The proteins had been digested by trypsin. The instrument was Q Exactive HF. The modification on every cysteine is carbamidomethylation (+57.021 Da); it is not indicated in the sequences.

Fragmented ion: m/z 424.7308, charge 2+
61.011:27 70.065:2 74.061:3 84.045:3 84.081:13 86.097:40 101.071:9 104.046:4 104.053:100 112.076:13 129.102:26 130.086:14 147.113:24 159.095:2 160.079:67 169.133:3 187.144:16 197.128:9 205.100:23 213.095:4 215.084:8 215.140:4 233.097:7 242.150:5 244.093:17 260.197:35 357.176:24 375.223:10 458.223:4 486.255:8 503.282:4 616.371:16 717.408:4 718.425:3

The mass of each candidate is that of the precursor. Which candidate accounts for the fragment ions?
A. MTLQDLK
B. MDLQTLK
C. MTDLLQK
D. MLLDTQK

A (MTLQDLK). How many b and y ions does each candidate match? 7 for A, 3 for B, 4 for C and 2 for D.

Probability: 99%
Assigned peaks: 104.053 Imm-M, 86.097 Imm-L/I, 260.197 y2, 129.102 y1-H2O, 147.113 y1, 357.176 internal LQD, 205.100 a2, 244.093 internal QD, 187.144 internal TL-CO, 616.371 y5, 130.086 y1-NH3, 84.081 Imm-K-NH3, 375.223 y3, 101.071 Imm-Q, 197.128 internal TL-H2O, 486.255 y4-NH3, 215.084 b2-H2O, 233.097 b2, 242.150 internal LQ, 503.282 y4, 215.140 internal TL, 717.408 y6, 458.223 internal TLQD, 74.061 Imm-T, 84.045 Imm-Q-NH3